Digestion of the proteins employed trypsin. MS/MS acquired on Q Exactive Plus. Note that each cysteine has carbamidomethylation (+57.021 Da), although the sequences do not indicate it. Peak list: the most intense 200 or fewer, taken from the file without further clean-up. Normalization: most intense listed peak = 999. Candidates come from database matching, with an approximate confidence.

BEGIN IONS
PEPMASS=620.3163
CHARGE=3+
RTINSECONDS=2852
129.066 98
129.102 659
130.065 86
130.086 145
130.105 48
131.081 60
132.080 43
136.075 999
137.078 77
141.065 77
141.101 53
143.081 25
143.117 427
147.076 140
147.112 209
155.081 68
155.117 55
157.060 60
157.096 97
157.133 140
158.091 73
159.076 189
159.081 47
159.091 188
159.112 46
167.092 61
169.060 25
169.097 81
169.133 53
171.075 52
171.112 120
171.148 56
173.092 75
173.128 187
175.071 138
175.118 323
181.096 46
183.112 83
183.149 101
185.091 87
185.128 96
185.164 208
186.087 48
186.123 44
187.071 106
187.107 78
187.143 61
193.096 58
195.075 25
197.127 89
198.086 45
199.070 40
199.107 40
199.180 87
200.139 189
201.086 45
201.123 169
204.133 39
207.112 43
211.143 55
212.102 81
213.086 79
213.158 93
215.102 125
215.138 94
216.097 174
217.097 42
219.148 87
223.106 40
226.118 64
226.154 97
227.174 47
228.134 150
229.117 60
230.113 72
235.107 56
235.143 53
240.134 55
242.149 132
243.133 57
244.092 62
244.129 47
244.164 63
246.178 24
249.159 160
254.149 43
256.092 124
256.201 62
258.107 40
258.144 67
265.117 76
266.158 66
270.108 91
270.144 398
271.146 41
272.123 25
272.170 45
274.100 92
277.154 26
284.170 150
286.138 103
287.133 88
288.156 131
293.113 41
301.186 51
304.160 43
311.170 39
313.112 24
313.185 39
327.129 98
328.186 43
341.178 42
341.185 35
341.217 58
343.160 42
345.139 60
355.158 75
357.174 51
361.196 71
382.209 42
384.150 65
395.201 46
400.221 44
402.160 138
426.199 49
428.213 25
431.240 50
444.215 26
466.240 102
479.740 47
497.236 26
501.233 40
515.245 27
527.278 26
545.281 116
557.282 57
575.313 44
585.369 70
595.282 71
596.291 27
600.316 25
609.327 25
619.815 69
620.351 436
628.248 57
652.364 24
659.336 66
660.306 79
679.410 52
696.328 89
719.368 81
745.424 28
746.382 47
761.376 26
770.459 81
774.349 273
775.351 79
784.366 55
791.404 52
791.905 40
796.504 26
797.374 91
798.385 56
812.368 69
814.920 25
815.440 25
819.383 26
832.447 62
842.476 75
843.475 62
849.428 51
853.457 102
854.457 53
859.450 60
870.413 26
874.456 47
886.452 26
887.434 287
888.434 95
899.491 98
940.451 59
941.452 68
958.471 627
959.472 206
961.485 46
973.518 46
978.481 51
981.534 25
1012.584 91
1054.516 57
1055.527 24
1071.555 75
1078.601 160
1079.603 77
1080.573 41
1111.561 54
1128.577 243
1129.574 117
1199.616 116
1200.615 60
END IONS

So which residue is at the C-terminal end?
K = lysine.

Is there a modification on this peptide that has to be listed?
No modifications to list.

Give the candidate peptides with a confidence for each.
SSIVDASAGIALNDNFHK (99%)

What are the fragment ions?
147.112 (y1) | 284.170 (y2) | 431.240 (y3) | 545.281 (y4) | 660.306 (y5) | 774.349 (y6) | 887.434 (y7) | 444.215 (y7++) | 958.471 (y8) | 479.740 (y8++) | 1071.555 (y9) | 1128.577 (y10) | 600.316 (y11++) | 886.452 (y17++) | 175.071 (b2) | 288.156 (b3) | 1199.616 (b13) | 129.102 (y1-H2O) | 130.086 (y1-NH3) | 266.158 (y2-H2O) | 870.413 (y7-NH3) | 940.451 (y8-H2O) | 941.452 (y8-NH3) | 1054.516 (y9-NH3) | 527.278 (y9-H2O++) | 1111.561 (y10-NH3) | 157.060 (b2-H2O) | 270.144 (b3-H2O) | 147.076 (a2) | 198.086 (internal-SAG-H2O) | 212.102 (internal-ASA-H2O) | 216.097 (internal-SAG) | 230.113 (internal-ASA) | 242.149 (internal-AGI) | 256.092 (internal-DAS-H2O) | 274.100 (internal-DAS) | 286.138 (internal-VDA) | 287.133 (internal-ASAG) | 313.185 (internal-AGIA) | 328.186 (internal-IVD) | 343.160 (internal-LND) | 345.139 (internal-DASA) | 130.105 (y1-H2O 13C) | 217.097 (internal-SAG 13C) | 271.146 (b3-H2O 13C) | 775.351 (y6 13C) | 888.434 (y7 13C) | 959.472 (y8 13C) | 1055.527 (y9-NH3 13C) | 1129.574 (y10 13C) | 1200.615 (b13 13C)

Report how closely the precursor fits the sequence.
The m/z calculates to 620.3146, so the error is +2.7 ppm.

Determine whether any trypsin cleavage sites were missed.
No, none.

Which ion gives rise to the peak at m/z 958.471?
The ion y8 accounts for m/z 958.471: the last 8 residues (ALNDNFHK), charge 1+.

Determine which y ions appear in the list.
y1, y2, y3, y4, y5, y6, y7, y8, y9, y10, y11 and y17.